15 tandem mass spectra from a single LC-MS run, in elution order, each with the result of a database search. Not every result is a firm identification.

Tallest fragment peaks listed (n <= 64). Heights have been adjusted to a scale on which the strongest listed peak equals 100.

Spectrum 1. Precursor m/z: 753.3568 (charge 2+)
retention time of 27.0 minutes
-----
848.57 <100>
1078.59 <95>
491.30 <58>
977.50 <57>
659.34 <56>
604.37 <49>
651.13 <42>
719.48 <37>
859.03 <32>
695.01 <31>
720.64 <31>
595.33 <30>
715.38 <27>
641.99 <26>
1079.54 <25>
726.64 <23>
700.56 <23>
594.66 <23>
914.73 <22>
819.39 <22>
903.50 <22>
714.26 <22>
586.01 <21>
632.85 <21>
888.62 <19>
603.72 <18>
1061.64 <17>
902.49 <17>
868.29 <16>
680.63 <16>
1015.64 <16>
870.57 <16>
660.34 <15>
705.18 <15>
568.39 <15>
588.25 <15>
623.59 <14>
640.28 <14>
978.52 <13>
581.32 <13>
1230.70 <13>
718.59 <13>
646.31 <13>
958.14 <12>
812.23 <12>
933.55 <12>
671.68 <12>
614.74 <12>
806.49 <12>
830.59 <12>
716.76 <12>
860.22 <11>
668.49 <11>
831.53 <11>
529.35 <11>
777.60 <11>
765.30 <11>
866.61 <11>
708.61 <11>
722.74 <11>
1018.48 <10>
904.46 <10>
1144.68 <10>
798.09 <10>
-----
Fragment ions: 491.30 (y4); 604.37 (y5); 719.48 (y6); 848.57 (y7); 977.50 (y8); 1078.59 (y9); 668.49 (y11++); 529.35 (b5); 902.49 (b8); 1230.70 (b11); 640.28 (b6-H2O); 978.52 (y8 iso1); 1079.54 (y9 iso1)
Leading candidate: VAEQTEEDINTTR, 0.99
Calculated monoisotopic mass: 1504.7005 Da | Protein: Dynein axonemal heavy chain 1 (DNAH1, A0A8V1A4F4) | Stretches of unproven order: V1-A2, E3-Q4, N10-T11, T12-R13

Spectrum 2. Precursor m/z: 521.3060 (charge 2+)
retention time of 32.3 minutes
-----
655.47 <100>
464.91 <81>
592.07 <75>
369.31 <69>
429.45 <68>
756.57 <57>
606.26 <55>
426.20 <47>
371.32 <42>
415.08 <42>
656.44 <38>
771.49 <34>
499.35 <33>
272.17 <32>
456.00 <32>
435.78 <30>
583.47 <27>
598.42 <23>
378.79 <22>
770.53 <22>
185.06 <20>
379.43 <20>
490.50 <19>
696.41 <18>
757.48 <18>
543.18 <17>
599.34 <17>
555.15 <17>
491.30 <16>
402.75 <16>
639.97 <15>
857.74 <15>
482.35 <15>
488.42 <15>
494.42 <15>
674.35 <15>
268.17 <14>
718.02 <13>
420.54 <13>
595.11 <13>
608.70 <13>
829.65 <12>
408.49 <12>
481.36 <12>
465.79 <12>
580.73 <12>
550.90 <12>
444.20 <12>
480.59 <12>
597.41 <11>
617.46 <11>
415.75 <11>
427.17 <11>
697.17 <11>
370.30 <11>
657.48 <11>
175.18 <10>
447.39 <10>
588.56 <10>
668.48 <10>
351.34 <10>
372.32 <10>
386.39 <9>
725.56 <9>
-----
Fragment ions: 175.18 (y1); 272.17 (y2); 371.32 (y3); 499.35 (y4); 598.42 (y5); 655.47 (y6); 756.57 (y7); 378.79 (y7++); 429.45 (y8++); 464.91 (y9++); 185.06 (b2); 444.20 (b5); 770.53 (b8); 481.36 (y4-H2O); 482.35 (y4-NH3); 268.17 (b3-H2O); 426.20 (b5-H2O); 372.32 (y3 iso1); 427.17 (b5-H2O iso1); 656.44 (y6 iso1); 757.48 (y7 iso1)
Leading candidate: [Acetyl]-AATTGVKVPR, 0.99
Calculated monoisotopic mass: 1040.5978 Da | Protein: Ubiquitin-conjugating enzyme E2 variant 1 (UBE2V1, Q90879) | Stretches of unproven order: none

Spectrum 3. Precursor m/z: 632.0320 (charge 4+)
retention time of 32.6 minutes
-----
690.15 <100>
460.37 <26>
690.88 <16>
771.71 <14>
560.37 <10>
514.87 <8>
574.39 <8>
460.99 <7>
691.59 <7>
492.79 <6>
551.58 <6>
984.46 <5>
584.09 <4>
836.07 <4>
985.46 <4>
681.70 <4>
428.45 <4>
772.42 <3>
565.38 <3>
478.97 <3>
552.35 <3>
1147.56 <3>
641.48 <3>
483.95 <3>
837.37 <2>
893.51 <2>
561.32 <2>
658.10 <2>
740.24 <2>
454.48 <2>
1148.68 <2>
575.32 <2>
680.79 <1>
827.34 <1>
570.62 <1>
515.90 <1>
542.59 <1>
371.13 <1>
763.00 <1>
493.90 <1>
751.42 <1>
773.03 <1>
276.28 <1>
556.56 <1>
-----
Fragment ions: 584.09 (y10++); 641.48 (y11++); 690.15 (y12++); 460.37 (y12+++); 514.87 (y13+++); 836.07 (y14++); 893.51 (y15++); 740.24 (b6); 984.46 (b8); 492.79 (b8++); 1147.56 (b9); 574.39 (b9++); 837.37 (b7-H2O); 771.71 (y13++ or b13-H2O++); 985.46 (b8 iso1); 1148.68 (b9 iso1)
Leading candidate: M[Oxidation]KYSVDDEYPDLSVHNNHM[Oxidation]AK, 0.90
Calculated monoisotopic mass: 2524.0999 Da | Protein: Creatine kinase B-type (CKB, P05122) | Stretches of unproven order: M1-D6, L12-K21

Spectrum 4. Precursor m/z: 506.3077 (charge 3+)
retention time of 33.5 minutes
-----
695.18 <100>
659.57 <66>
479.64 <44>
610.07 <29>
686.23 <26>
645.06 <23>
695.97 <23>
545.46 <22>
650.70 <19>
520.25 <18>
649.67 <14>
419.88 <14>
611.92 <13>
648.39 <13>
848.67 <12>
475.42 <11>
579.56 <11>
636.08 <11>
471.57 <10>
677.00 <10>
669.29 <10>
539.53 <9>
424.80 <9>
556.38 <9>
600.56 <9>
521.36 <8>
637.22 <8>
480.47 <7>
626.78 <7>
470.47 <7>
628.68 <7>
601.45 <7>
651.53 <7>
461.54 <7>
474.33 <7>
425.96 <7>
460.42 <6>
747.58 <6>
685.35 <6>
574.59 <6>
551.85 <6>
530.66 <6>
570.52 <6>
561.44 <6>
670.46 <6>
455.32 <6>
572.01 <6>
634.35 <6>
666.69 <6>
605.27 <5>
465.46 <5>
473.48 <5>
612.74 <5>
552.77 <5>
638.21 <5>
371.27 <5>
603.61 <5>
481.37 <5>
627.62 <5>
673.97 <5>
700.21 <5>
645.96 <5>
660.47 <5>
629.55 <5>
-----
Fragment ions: 520.25 (y4); 648.39 (y5); 747.58 (y6); 848.67 (y7); 424.80 (y7++); 545.46 (y10++); 610.07 (y11++); 659.57 (y12++); 695.18 (y13++); 556.38 (b6); 669.29 (b7); 677.00 (b13-H2O++); 686.23 (b13++ or y13-H2O++); 521.36 (y4 iso1)
Leading candidate: KAVEAGLTVKPYIK, 0.99
Calculated monoisotopic mass: 1515.9025 Da | Protein: Cytoplasmic aconitate hydratase (ACO1, Q90875) | Stretches of unproven order: A5-G6, P11-K14

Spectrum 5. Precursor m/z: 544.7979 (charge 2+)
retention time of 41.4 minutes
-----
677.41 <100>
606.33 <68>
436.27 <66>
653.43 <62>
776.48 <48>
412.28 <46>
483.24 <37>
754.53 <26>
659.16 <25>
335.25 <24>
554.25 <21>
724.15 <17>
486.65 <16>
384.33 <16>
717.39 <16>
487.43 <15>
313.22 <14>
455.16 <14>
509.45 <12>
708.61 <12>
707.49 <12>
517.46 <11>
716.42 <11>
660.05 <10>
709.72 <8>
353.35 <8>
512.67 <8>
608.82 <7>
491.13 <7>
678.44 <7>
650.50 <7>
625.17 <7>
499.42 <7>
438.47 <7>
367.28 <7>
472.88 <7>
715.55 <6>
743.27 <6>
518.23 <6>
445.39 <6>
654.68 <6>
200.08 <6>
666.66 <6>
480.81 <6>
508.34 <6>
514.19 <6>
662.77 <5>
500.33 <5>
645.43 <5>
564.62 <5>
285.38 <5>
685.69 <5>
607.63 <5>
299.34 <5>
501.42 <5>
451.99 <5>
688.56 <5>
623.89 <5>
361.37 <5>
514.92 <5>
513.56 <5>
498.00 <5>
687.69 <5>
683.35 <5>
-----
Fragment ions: 335.25 (y2); 436.27 (y3); 606.33 (y5); 677.41 (y6); 776.48 (y7); 200.08 (b3); 313.22 (b4); 412.28 (b5); 483.24 (b6); 554.25 (b7); 653.43 (b8); 754.53 (b9); 384.33 (a5); 678.44 (y6 iso1)
Leading candidate: GAALVAAVTC[Carbamidomethyl]R, 0.99
Calculated monoisotopic mass: 1087.5808 Da | Protein: hexokinase (HK3, A0A8V0Y5M6) | Stretches of unproven order: G1-A3, C10-R11

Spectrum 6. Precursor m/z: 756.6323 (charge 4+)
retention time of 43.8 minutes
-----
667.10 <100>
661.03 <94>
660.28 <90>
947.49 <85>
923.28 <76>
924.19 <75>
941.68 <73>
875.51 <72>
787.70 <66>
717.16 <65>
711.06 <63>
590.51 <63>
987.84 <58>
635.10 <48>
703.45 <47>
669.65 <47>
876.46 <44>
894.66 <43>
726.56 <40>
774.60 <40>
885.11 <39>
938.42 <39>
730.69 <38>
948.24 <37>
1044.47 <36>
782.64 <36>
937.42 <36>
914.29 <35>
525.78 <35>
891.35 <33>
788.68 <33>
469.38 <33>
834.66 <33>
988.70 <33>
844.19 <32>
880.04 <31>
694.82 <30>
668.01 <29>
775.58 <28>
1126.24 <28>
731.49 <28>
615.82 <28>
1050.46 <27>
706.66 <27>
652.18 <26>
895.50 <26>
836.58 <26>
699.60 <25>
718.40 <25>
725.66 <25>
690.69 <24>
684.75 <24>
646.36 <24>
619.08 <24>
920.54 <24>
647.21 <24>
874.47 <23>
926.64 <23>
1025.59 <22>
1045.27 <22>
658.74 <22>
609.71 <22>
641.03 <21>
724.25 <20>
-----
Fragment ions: 1050.46 (y8); 875.51 (b8); 923.28 (b16++); 615.82 (b16+++); 987.84 (b17++)
Leading candidate: STDQKTTLLHFLAEVC[Carbamidomethyl]EENYRDILK, 0.40

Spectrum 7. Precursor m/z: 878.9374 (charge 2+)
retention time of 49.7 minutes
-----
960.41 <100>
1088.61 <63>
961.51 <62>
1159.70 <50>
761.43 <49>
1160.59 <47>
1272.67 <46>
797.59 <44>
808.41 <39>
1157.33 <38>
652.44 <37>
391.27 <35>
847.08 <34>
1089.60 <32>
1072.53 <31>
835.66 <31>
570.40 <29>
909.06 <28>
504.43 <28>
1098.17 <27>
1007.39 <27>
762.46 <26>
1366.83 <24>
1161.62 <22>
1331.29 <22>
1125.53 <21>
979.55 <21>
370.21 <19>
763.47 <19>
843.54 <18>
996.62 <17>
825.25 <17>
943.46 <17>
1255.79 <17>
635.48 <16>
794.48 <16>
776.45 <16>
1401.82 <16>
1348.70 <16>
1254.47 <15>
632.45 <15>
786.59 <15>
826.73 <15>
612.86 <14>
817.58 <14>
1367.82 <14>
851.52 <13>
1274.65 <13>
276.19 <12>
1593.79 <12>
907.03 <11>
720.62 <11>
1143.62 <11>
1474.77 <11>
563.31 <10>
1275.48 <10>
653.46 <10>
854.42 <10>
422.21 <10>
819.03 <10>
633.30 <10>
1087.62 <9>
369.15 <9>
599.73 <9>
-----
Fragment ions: 276.19 (y2); 391.27 (y3); 504.43 (y4); 632.45 (y5); 761.43 (y6); 960.41 (y8); 1088.61 (y9); 1159.70 (y10); 1272.67 (y11); 1401.82 (y12); 797.59 (b8); 996.62 (b10); 1125.53 (b11); 1366.83 (b13); 943.46 (y8-NH3); 1255.79 (y11-NH3); 652.44 (b7-NH3); 851.52 (b9-NH3); 979.55 (b10-NH3); 1348.70 (b13-H2O); 1593.79 (b15-NH3); 570.40 (a6); 653.46 (b7-NH3 iso1); 762.46 (y6 iso1); 961.51 (y8 iso1); 1089.60 (y9 iso1); 1367.82 (b13 iso1)
Leading candidate: VANAELAQAQEQLDEK, 0.99
Calculated monoisotopic mass: 1755.8639 Da | Protein: Dynein axonemal heavy chain 8 (DNAH8, A0A8V0ZII5) | Stretches of unproven order: V1-A4, A9-Q10, E15-K16

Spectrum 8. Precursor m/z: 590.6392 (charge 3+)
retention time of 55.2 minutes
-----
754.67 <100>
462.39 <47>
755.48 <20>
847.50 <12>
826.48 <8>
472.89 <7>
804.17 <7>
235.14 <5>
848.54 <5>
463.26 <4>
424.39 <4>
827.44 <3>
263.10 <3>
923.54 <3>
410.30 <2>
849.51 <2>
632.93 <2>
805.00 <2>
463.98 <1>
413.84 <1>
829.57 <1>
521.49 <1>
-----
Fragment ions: 826.48 (y6); 923.54 (y7); 462.39 (y7++); 754.67 (y12++); 804.17 (y13++); 263.10 (b2); 847.50 (b7); 424.39 (b7++); 472.89 (b8++); 235.14 (a2); 827.44 (y6 iso1); 848.54 (b7 iso1)
Leading candidate: YVSRPPFPPYVYER, 0.90
Calculated monoisotopic mass: 1768.8937 Da | Protein: Dihydropyrimidinase (DPYS, A0A8V0YK52) | Stretches of unproven order: S3-F7, P9-R14

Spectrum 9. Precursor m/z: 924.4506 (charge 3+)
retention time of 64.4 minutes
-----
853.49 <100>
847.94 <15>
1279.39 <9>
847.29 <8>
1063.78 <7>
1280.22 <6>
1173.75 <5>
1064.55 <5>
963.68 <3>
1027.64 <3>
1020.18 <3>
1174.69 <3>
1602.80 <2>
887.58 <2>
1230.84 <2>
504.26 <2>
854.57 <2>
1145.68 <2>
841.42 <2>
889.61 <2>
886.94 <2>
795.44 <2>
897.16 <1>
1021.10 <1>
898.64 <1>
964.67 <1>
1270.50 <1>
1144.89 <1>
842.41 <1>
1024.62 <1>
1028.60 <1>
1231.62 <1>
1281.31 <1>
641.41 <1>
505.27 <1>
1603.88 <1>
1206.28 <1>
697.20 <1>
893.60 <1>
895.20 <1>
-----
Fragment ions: 504.26 (y4); 963.68 (y17++); 1020.18 (y18++); 1063.78 (y19++); 1173.75 (y21++); 1230.84 (y22++); 1279.39 (y23++); 853.49 (y23+++); 847.29 (y23-H2O+++)
Leading candidate: LTPNGYSLDQC[Carbamidomethyl]IQTGVDNPGHPFIK, 0.99
Calculated monoisotopic mass: 2770.3385 Da | Protein: Creatine kinase S-type, mitochondrial (CKMT2, P11009) | Stretches of unproven order: L1-T2, G5-Y6, D9-H21, P22-K25

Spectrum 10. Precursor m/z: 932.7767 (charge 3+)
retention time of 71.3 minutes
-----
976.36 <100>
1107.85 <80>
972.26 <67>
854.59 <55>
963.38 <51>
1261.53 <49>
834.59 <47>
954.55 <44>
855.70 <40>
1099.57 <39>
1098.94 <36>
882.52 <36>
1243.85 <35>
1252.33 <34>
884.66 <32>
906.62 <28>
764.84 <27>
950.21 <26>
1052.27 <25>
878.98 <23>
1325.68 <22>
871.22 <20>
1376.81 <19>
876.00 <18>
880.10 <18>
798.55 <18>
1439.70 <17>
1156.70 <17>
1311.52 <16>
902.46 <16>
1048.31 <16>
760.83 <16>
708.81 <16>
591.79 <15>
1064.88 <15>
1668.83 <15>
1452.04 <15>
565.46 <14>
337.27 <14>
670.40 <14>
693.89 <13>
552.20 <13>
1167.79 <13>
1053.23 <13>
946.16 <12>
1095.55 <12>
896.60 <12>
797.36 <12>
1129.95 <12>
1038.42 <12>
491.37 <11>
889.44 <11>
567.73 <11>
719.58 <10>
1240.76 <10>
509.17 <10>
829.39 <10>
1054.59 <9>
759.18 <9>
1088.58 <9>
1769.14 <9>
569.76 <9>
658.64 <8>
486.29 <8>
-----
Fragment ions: 486.29 (y4); 670.40 (y6); 854.59 (y8); 946.16 (y17++); 906.62 (b8); 591.79 (b10++); 1311.52 (b11); 1439.70 (b12); 834.59 (b14++); 884.66 (b15++); 972.26 (b17++); 1107.85 (b20++); 1261.53 (b23++); 1325.68 (b24++); 889.44 (b8-NH3); 760.83 (b13-H2O++); 876.00 (b15-H2O++); 1252.33 (b23-H2O++); 565.46 (y11++ or y5-H2O); 963.38 (b17-H2O++ or b17-NH3++)
Leading candidate: TFEDISRGFEEQVETSSPSSPPIEK, 0.99
Calculated monoisotopic mass: 2795.3137 Da | Stretches of unproven order: T1-G8, F9-E10, V13-E14, P18-S19, P22-I23

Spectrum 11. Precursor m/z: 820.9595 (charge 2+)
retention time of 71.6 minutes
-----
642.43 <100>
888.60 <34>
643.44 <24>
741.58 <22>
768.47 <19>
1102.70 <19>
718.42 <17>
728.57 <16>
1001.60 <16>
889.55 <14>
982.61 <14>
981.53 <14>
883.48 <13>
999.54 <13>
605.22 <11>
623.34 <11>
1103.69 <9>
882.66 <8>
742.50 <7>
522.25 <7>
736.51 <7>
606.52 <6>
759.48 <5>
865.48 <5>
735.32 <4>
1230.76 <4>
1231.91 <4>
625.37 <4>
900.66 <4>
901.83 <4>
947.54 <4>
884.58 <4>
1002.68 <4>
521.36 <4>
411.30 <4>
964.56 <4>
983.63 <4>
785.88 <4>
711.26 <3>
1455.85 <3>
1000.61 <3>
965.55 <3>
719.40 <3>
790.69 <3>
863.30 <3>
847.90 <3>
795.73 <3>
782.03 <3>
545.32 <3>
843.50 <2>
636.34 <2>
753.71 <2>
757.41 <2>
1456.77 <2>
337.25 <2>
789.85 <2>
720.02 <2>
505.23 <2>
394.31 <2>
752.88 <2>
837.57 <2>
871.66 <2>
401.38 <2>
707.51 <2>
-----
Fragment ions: 401.38 (y3); 545.32 (y5); 642.43 (y6); 741.58 (y7); 888.60 (y8); 1001.60 (y9); 1102.70 (y10); 1230.76 (y11); 1455.85 (y13); 728.57 (y13++); 411.30 (b4); 999.54 (b9); 625.37 (y6-NH3); 394.31 (b4-NH3); 521.36 (b5-H2O); 522.25 (b5-NH3); 623.34 (b6-NH3); 735.32 (b7-H2O); 736.51 (b7-NH3); 883.48 (b8-NH3); 981.53 (b9-H2O); 982.61 (b9-NH3); 643.44 (y6 iso1); 742.50 (y7 iso1); 884.58 (b8-NH3 iso1); 889.55 (y8 iso1); 1000.61 (b9 iso1); 1002.68 (y9 iso1); 1103.69 (y10 iso1); 1456.77 (y13 iso1)
Leading candidate: QGPQQTLFVPGSILR, 0.99
Calculated monoisotopic mass: 1639.9046 Da | Protein: Galactosidase beta 1 like (GLB1L, A0A8V0ZI47) | Stretches of unproven order: Q1-G2, P3-Q4, G11-S12, I13-R15

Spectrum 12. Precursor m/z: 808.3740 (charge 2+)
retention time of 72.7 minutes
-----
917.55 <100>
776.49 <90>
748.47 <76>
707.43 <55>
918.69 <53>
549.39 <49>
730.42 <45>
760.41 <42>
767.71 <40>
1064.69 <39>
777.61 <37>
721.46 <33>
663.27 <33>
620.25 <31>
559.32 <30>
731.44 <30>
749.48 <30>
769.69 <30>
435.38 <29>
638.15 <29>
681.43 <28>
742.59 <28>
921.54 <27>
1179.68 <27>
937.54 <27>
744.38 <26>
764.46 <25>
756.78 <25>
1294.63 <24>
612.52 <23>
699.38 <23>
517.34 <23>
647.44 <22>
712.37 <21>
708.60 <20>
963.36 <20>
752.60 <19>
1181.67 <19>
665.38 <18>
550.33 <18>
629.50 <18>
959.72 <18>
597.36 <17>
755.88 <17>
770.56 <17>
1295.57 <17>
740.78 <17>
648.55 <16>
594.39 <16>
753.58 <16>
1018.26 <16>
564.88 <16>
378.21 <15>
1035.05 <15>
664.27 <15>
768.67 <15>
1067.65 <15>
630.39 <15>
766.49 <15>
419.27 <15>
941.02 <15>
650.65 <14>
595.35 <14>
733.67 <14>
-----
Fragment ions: 435.38 (y3); 549.39 (y4); 707.43 (y6); 917.55 (y8); 1064.69 (y9); 1179.68 (y10); 1294.63 (y11); 721.46 (y12++); 699.38 (b6); 1067.65 (b10); 1181.67 (b11); 419.27 (b4-H2O); 550.33 (y4 iso1); 708.60 (y6 iso1); 918.69 (y8 iso1); 1295.57 (y11 iso1)
Leading candidate: SSFDDM[Oxidation]LPGTNFLR, 0.98
Calculated monoisotopic mass: 1614.7348 Da | Protein: 2-oxoglutarate dehydrogenase complex component E1 (OGDH, A0A8V0Z707) | Stretches of unproven order: L7-P8, G9-T10, F12-R14

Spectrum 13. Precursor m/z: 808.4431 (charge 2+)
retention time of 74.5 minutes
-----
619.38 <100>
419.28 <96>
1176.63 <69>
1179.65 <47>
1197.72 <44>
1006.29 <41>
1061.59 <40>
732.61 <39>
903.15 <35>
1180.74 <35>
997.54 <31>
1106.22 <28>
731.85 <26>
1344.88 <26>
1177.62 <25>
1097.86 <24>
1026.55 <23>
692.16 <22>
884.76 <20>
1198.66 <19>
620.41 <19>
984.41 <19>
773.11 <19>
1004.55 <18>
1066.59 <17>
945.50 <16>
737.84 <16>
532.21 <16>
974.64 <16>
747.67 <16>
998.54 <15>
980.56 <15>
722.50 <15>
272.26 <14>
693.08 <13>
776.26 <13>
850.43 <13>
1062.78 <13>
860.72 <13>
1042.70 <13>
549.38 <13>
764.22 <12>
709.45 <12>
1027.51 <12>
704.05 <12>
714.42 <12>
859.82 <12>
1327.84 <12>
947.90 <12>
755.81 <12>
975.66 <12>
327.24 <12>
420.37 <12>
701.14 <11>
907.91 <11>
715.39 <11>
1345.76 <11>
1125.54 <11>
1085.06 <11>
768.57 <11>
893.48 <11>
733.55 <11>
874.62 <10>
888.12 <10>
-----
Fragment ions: 272.26 (y2); 419.28 (y3); 619.38 (y5); 732.61 (y6); 974.64 (y8); 1061.59 (y9); 1176.63 (y10); 327.24 (b3); 997.54 (b9); 1197.72 (b11); 1344.88 (b12); 714.42 (y6-H2O); 980.56 (b9-NH3); 1066.59 (b10-H2O); 1179.65 (b11-H2O); 420.37 (y3 iso1); 620.41 (y5 iso1); 733.55 (y6 iso1); 975.66 (y8 iso1); 998.54 (b9 iso1); 1062.78 (y9 iso1); 1177.62 (y10 iso1); 1180.74 (b11-H2O iso1); 1198.66 (b11 iso1); 1345.76 (b12 iso1)
Leading candidate: VLNIDSNQISIFPR, 0.99
Calculated monoisotopic mass: 1614.8730 Da | Protein: Leucine-rich repeat and death domain-containing protein 1 (CYP51A1, A0A8V0XNM8) | Stretches of unproven order: V1-N3, N7-Q8, S10-I11, P13-R14

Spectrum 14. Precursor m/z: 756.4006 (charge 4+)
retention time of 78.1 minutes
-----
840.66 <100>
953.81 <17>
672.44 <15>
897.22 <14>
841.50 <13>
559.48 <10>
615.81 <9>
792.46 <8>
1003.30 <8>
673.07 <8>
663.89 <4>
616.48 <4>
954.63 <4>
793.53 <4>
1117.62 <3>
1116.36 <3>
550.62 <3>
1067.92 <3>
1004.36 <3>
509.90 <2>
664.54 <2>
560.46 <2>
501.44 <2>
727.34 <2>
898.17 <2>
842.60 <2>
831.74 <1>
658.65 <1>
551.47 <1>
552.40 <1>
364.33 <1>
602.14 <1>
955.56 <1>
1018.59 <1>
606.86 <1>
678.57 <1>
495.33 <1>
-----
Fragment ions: 792.46 (b8); 509.90 (b10++); 1117.62 (b11); 559.48 (b11++); 615.81 (b12++); 672.44 (b13++); 793.53 (b8 iso1)
Leading candidate: HIADLAGNPEVILPVPAFNVINGGSHAGNK via the M+1 peak, 0.90
Calculated monoisotopic mass: 3020.5832 Da | Stretches of unproven order: H1-N8, P9-E10, P14-K30

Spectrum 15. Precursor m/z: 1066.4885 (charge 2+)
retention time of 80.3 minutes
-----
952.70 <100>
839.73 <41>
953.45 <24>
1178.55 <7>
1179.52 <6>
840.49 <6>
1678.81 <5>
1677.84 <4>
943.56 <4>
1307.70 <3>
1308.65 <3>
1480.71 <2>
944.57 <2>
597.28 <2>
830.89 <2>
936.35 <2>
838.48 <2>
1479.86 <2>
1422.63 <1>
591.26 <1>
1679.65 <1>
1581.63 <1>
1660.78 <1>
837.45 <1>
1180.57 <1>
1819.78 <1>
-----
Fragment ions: 837.45 (y7); 1178.55 (y10); 1307.70 (y11); 1677.84 (y15); 839.73 (y15++); 943.56 (y17-H2O++); 952.70 (y8 or y17++); 1179.52 (y10 iso1); 1308.65 (y11 iso1); 1678.81 (y15 iso1)
Leading candidate: DIPEPTGDEPEDFVFEAPK, 0.90
Calculated monoisotopic mass: 2130.9633 Da | Protein: Dynein axonemal heavy chain 8 (DNAH8, A0A8V0ZII5) | Stretches of unproven order: D1-E4, P5-D8, P10-D12, F13-K19

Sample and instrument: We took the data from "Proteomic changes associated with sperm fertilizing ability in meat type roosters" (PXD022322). Sample origin: Gallus gallus. Conditions of this sample: material: spermatozoa. Digestion was done with trypsin. Spectrometer: LTQ Orbitrap Velos. MS2 resolution: low (0.5 m/z tolerance).